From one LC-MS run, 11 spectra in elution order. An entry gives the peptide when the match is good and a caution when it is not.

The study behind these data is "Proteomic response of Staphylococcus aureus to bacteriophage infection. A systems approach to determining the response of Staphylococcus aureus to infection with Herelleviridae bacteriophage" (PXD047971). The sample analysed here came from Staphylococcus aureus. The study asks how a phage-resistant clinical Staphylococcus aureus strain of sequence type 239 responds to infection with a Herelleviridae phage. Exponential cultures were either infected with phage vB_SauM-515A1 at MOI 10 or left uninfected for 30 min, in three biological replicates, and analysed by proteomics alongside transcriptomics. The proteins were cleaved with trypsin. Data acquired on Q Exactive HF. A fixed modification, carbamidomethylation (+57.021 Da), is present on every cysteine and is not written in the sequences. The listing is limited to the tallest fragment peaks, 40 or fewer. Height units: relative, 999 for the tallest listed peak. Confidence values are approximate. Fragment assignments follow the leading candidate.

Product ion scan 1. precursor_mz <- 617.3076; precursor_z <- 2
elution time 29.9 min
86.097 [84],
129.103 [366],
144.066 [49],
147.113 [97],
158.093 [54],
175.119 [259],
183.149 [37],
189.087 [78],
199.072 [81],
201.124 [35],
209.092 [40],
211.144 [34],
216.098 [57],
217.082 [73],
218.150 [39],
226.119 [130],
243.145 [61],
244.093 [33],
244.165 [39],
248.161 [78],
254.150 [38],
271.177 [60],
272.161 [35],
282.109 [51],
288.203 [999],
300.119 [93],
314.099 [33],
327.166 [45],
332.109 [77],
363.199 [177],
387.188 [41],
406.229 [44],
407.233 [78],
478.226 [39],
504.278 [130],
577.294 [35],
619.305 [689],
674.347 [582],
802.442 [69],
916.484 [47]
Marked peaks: y1-NH3 at 158.093, y1 at 175.119, a2 at 189.087, b2-H2O at 199.072, b2 at 217.082, b3-H2O at 300.119, y3 at 363.199, y4 at 478.226, y5 at 577.294, y6 at 674.347, y7 at 802.442, y8 at 916.484
Call: DTTNKPVDTSR
Posterior probability: 0.99
Next best: none
Molecular formula: C49H84N16O21
Precursor mass error: +0.8 ppm

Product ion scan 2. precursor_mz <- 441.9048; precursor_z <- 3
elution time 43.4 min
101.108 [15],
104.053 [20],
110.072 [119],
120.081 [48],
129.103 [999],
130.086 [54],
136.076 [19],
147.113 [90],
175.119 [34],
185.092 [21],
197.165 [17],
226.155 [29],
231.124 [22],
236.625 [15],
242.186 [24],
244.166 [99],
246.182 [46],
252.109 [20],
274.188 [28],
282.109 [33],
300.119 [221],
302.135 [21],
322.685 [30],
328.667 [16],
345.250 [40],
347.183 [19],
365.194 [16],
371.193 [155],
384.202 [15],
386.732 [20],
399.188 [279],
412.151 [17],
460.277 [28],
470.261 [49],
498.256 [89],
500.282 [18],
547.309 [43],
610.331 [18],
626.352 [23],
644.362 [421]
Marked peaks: a1 at 101.108, immonium M at 104.053, immonium H at 110.072, immonium F at 120.081, y1-H2O at 129.103, y1-NH3 at 130.086, y1 at 147.113, y2-H2O at 226.155, y2 at 244.166
Call: KHNLHATFMPK
Posterior probability: 0.45
Next best: none

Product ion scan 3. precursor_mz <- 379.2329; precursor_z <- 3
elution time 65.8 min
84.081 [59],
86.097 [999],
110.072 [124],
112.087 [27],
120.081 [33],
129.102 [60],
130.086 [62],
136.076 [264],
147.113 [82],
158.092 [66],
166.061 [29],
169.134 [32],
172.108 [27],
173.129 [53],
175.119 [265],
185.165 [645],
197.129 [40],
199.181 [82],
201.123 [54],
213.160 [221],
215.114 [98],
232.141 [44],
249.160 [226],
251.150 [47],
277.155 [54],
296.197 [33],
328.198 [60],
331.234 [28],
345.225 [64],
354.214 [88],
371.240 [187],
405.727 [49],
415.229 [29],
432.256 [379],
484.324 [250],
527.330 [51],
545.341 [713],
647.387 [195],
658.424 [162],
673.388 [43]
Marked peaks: immonium K-NH3 at 84.081, immonium L/I at 86.097, immonium H at 110.072, y1-H2O at 129.102, y1-NH3 at 130.086, y1 at 147.113, a2 at 185.165, b2 at 213.160, y3 at 331.234, y8++ at 405.727, y7 at 673.388
Call: VILHGIGDALK
Posterior probability: 0.85
Next best: none
Molecular formula: C52H90N14O14
Precursor mass error: +0.7 ppm

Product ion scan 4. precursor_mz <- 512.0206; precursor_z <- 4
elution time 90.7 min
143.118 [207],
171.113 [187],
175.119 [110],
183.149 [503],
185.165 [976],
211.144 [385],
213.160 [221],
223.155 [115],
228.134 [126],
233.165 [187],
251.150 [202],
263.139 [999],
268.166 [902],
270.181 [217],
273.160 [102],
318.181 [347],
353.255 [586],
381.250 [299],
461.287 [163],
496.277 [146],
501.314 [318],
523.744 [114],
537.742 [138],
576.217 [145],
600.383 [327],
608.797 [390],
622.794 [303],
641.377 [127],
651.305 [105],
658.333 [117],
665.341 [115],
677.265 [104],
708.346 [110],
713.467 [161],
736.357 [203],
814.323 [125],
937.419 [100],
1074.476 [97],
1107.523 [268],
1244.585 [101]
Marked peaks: a2 at 185.165, b2 at 213.160, internal-IGG at 228.134, y2 at 263.139, b3 at 270.181, internal-GLF at 318.181, y12++ at 651.305, y10 at 1107.523
Call: IVGLFITHGHEDHIGGVPF
Posterior probability: 0.85
Next best: none
Molecular formula: C96H141N25O25
Precursor mass error: +0.1 ppm

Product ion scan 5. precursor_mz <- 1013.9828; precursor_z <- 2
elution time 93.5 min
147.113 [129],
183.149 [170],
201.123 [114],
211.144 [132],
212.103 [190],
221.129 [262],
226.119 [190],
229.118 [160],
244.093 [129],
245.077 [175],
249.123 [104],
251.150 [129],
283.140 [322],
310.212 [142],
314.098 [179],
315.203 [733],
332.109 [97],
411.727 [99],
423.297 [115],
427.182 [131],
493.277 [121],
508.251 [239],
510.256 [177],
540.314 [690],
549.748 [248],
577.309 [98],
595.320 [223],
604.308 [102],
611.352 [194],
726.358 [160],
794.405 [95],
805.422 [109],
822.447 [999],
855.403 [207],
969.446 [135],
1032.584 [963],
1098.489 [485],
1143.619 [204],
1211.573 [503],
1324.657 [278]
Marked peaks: y1 at 147.113, a2 at 221.129, b2 at 249.123, y4 at 510.256, y7 at 794.405
Call: TFEDEANDVLVNAVYAEK
Posterior probability: 0.60
Next best: none

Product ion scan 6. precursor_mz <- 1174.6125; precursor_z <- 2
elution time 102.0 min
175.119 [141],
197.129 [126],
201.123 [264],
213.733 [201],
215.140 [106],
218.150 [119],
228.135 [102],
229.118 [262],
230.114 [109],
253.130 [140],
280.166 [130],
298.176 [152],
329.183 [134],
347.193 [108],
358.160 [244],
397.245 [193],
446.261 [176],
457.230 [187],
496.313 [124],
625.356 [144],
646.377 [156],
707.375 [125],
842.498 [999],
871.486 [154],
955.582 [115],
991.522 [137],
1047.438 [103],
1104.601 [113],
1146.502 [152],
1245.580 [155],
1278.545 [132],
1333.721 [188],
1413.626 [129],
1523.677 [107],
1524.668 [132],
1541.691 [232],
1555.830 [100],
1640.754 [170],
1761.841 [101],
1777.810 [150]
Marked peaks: y2-NH3 at 201.123, y2 at 218.150, internal-PVT-H2O at 280.166, internal-PVT at 298.176, y3-H2O at 329.183, y3 at 347.193, internal-PVTV at 397.245, y4 at 446.261, internal-PVTVV at 496.313, internal-PVTVVE at 625.356, y6 at 646.377, y8 at 842.498, y9 at 955.582, y15 at 1555.830
Call: IGM(ox)TQVFGEN(deam)GELIPVTVVEAK
Posterior probability: 0.70
Next best: IGM(ox)TQVFGENGELIPVTVVEAK via the M+1 peak [0.05]

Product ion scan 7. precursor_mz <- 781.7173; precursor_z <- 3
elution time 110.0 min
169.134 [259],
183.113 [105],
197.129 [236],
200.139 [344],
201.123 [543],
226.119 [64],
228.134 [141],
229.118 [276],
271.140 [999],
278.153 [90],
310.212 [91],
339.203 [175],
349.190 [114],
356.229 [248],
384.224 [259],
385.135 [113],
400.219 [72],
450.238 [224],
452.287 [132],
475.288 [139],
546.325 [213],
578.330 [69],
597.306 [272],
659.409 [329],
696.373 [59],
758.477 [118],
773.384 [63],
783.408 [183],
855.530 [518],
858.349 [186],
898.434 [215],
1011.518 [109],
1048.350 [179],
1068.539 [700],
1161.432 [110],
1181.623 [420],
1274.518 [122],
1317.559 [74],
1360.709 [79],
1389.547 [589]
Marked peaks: a2 at 201.123, b2 at 229.118, internal-PVI at 310.212, internal-PGDD at 385.135, y5 at 475.288, y6 at 546.325, y7 at 659.409, y8 at 758.477, y9 at 855.530, b7 at 858.349, b11 at 1274.518, b12 at 1389.547
Call: DLLSEYDFPGDDVPVIAGSALK with a sodium ion in place of a proton (+21.982 Da) (unlocalised)
Posterior probability: 0.40
Next best: none

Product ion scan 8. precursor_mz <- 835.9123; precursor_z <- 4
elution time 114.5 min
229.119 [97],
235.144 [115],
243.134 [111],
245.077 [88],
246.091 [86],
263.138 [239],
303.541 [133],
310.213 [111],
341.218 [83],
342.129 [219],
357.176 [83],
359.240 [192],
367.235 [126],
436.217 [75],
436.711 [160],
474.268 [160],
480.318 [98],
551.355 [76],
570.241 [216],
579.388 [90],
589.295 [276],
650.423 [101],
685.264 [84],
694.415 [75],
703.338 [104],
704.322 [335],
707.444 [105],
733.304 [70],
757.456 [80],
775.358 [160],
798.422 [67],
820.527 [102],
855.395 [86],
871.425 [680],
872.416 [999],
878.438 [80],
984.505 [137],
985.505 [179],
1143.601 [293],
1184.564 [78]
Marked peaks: internal-ID at 229.119, internal-YV-CO at 235.144, internal-EI at 243.134, internal-DE at 245.077, internal-YV at 263.138, internal-PIV at 310.213, b3 at 341.218, internal-PDE at 342.129, y3 at 359.240, internal-PIVG at 367.235, y8++ at 436.711, y4 at 474.268, internal-PIVGI at 480.318, b5 at 551.355, internal-PDEID at 570.241, internal-PIVGIV at 579.388, y5 at 589.295, b6 at 650.423, y6 at 704.322, b7 at 707.444, internal-PDEIDY at 733.304, y7 at 775.358, b8 at 820.527, y8 at 872.416
Call: LNIPIVGIVDTNCDPDEIDYVIPAN(deam)DDAIR
Posterior probability: 0.85
Next best: none
Molecular formula: C145H230N36O52S
Precursor mass error: +0.6 ppm

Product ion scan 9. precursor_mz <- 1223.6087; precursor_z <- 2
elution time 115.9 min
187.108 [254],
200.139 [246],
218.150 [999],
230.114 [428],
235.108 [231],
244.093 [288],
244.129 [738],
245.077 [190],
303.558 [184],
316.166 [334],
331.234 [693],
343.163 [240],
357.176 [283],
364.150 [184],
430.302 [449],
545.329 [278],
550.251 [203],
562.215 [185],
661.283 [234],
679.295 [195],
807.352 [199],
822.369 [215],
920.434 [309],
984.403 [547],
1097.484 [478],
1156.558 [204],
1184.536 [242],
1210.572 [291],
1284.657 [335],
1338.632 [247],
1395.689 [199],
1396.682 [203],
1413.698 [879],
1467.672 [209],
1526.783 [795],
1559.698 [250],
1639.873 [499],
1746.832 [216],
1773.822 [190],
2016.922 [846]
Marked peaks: b2 at 187.108, y2-H2O at 200.139, y2 at 218.150, internal-SF at 235.108, internal-QD at 244.093, internal-DE at 245.077, b3-H2O at 316.166, y3 at 331.234, internal-QDV at 343.163, internal-LQD at 357.176, internal-FTD at 364.150, y4 at 430.302, y5 at 545.329, b5 at 550.251, b6-H2O at 661.283, b6 at 679.295, b7 at 807.352, b8 at 920.434, b10 at 1184.536, y12-H2O at 1395.689, y12-NH3 at 1396.682, y12 at 1413.698, y13 at 1526.783, b13 at 1559.698, y14 at 1639.873, b15 at 1773.822, b17 at 2016.922
Call: VSFTDEQLIENFNTLQDVLAK + a sodium ion in place of a proton (+21.982 Da) (site open)
Posterior probability: 0.90
Next best: none

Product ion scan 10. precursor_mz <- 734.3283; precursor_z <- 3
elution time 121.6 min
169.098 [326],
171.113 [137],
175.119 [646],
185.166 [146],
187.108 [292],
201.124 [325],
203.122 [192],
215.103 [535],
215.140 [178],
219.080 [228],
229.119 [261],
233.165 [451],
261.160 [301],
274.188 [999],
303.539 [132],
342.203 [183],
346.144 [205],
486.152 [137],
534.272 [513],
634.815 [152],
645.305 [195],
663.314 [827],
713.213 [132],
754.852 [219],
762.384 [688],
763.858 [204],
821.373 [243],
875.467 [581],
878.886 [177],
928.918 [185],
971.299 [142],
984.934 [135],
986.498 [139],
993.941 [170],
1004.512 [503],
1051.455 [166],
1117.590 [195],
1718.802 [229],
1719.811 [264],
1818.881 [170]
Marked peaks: y1 at 175.119, a2 at 187.108, internal-VE-CO at 201.124, b2 at 215.103, internal-VE at 229.119, y2 at 274.188, internal-ELV at 342.203, b3 at 346.144, y4 at 534.272, y5-H2O at 645.305, y5 at 663.314, y12-H2O++ at 754.852, y6 at 762.384, y12++ at 763.858, y13++ at 821.373, y7 at 875.467, y14++ at 878.886, b8 at 971.299, y16-H2O++ at 984.934, y8-H2O at 986.498, y16++ at 993.941, y8 at 1004.512, y17++ at 1051.455, y9 at 1117.590
Call: VDMVDDEELLELVEMEVR with a calcium ion in place of two protons (+37.947 Da); the site is not settled
Posterior probability: 0.90
Next best: none

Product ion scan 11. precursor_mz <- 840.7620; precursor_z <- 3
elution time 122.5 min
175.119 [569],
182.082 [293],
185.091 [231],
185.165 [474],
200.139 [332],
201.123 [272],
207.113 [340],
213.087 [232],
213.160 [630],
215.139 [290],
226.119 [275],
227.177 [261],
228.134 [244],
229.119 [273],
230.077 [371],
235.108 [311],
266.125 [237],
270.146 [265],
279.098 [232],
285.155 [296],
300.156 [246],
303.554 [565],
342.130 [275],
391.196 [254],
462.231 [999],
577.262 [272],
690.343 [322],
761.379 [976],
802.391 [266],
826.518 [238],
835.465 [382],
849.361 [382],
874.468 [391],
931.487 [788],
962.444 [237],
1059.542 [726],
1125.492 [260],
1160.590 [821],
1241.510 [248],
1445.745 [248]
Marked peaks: y1 at 175.119, internal-LV-CO at 185.165, internal-DL-CO at 201.123, internal-LV at 213.160, internal-IT at 215.139, internal-II at 227.177, internal-IGG at 228.134, internal-DL at 229.119, b2 at 230.077, internal-YD at 279.098, internal-IGGG at 285.155, internal-ALD at 300.156, y3 at 391.196, y4 at 462.231, y5 at 577.262, y6 at 690.343, y7 at 761.379, b7 at 849.361, y8 at 874.468, y9 at 931.487, b8 at 962.444, y11 at 1059.542, y12 at 1160.590
Call: NDEYDLVIIGGGITGAGIALDASER via the M+1 peak
Posterior probability: 0.99
Next best: none
Molecular formula: C108H175N29O40